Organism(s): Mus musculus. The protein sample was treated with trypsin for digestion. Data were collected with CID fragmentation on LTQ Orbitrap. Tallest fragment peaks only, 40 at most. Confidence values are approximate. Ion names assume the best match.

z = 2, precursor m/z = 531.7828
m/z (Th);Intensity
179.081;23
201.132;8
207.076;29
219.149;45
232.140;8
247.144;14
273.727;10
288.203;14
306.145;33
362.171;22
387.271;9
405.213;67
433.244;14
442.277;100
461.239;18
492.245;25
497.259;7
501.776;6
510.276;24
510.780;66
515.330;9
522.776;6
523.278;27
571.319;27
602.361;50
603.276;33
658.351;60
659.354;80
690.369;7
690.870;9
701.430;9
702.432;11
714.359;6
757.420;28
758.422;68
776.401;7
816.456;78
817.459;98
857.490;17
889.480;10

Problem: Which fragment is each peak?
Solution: y2 +GR at 232.140; y4 +PL at 442.277; y5 +E at 571.319; y6 +S at 658.351; y7 +V at 757.420; b1 +(+43.01)-Y at 207.076; b2 +V at 306.145; b3 +V at 405.213; b4 +S at 492.245; b5-H2O at 603.276; a1 at 179.081; parent-H2O++ at 522.776

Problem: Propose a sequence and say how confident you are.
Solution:
- (+43.01)-YVVSEPLGR 90%

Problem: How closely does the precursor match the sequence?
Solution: Theoretical m/z 531.7826; mass error +0.5 ppm.